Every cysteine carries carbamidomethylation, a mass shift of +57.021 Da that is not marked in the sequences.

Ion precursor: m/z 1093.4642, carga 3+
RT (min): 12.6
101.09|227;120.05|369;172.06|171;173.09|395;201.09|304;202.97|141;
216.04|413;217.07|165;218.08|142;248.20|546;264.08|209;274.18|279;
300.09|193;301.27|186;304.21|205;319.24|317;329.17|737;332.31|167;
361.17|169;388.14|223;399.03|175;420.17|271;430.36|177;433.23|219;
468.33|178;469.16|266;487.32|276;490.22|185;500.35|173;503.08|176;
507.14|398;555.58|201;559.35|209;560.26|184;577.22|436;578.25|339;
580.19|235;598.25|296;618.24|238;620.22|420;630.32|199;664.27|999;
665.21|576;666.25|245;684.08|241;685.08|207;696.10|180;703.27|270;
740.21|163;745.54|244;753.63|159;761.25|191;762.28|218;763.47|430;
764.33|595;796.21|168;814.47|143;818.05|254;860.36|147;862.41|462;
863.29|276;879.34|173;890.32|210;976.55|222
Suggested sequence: TTHEEYESCLADSFSQAADEEEELSTATK, probability 90%
Modifications: only the fixed ones; Molecular formula: C135H204N34O59S; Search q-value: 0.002; Observed mass: 3277.371 Da
Marked peaks:
101.09|227 [unassigned];120.05|369 [immonium F];172.06|171 [unassigned];173.09|395 [unassigned];201.09|304 [unassigned];202.97|141 [b2];
216.04|413 [unassigned];217.07|165 [unassigned];218.08|142 [unassigned];248.20|546 [y2];264.08|209 [unassigned];274.18|279 [unassigned];
300.09|193 [unassigned];301.27|186 [unassigned];304.21|205 [unassigned];319.24|317 [y3];329.17|737 [unassigned];332.31|167 [unassigned];
361.17|169 [unassigned];388.14|223 [unassigned];399.03|175 [unassigned];420.17|271 [y4];430.36|177 [unassigned];433.23|219 [unassigned];
468.33|178 [unassigned];469.16|266 [b4];487.32|276 [unassigned];490.22|185 [y5-NH3];500.35|173 [unassigned];503.08|176 [unassigned];
507.14|398 [y5];555.58|201 [unassigned];559.35|209 [unassigned];560.26|184 [unassigned];577.22|436 [unassigned];578.25|339 [unassigned];
580.19|235 [b5-H2O];598.25|296 [b5];618.24|238 [unassigned];620.22|420 [y6];630.32|199 [unassigned];664.27|999 [unassigned];
665.21|576 [unassigned];666.25|245 [unassigned];684.08|241 [unassigned];685.08|207 [unassigned];696.10|180 [unassigned];703.27|270 [unassigned];
740.21|163 [unassigned];745.54|244 [unassigned];753.63|159 [unassigned];761.25|191 [b6 or y14^2+];762.28|218 [b13^2+];763.47|430 [unassigned];
764.33|595 [unassigned];796.21|168 [unassigned];814.47|143 [unassigned];818.05|254 [unassigned];860.36|147 [y8-H2O];862.41|462 [unassigned];
863.29|276 [unassigned];879.34|173 [b15^2+];890.32|210 [b7];976.55|222 [unassigned]

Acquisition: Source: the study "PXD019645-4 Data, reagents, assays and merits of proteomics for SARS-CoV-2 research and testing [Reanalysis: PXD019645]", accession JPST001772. The protease here was trypsin. What were the spectra measured on? Orbitrap Fusion Lumos. Expect fragment mass errors of up to 0.5 m/z.